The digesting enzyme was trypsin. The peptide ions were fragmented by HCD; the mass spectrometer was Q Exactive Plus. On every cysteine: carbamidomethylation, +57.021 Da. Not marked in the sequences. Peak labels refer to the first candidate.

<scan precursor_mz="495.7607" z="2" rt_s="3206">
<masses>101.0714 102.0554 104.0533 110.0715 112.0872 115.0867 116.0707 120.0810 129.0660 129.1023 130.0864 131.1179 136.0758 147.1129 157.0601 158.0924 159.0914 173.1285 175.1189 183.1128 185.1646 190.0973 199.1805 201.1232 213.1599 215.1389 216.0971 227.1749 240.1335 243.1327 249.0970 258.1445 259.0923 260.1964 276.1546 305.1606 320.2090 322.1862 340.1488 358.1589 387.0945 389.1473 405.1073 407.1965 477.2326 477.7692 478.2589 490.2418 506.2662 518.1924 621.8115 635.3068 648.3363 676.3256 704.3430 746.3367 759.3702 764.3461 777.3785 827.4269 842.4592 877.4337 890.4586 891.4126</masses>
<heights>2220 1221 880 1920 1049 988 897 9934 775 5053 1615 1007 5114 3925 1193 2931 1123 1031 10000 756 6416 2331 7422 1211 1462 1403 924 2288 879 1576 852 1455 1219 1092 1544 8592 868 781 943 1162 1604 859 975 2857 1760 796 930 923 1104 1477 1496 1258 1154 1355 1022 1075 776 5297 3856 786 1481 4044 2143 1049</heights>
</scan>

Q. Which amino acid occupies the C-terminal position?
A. K = lysine.

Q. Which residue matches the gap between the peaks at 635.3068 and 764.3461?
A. Gap 129.0393: glutamate (E), residue mass 129.0426.

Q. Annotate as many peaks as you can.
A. y1 = 147.1129, y2 = 276.1546, y3 = 407.1965, y4 = 506.2662, y5 = 635.3068, y6 = 764.3461, y7 = 877.4337, b2 = 227.1749, y1-H2O = 129.1023, y1-NH3 = 130.0864, y2-H2O = 258.1445, y6-H2O = 746.3367, a2 = 199.1805, internal EEV-H2O = 340.1488, internal EEV = 358.1589, E immonium = 102.0554, M immonium = 104.0533

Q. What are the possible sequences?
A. ILEEVMEK (confident, 99%)